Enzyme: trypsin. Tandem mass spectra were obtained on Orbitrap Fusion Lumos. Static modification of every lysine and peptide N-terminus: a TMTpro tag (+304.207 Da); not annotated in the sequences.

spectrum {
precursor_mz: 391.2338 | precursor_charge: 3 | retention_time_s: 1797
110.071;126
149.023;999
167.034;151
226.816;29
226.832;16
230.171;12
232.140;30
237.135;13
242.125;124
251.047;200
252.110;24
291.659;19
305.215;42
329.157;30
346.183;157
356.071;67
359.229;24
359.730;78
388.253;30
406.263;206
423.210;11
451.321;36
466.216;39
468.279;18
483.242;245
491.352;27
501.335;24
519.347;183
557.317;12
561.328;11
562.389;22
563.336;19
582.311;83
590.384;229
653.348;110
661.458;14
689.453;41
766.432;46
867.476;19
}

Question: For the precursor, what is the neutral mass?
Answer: Applying (m/z − 1.00728) × 3 yields 1170.680 Da.

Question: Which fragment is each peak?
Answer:
ion	m/z
y2	232.140
y3	346.183
y4	483.242
y4^2	242.125
y5	582.311
y5^2	291.659
y6	653.348
y7	766.432
b1	406.263
b2	519.347
b3	590.384
b4	689.453
y3-17	329.157
y4-17	466.216
b2-18	501.335
a2	491.352
a3	562.389
a4	661.458
int(VH)	237.135
int(HN)	252.110
immonium H	110.071
whole tag	305.215

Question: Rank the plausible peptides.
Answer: TIAVHNGR
Match probability: 0.99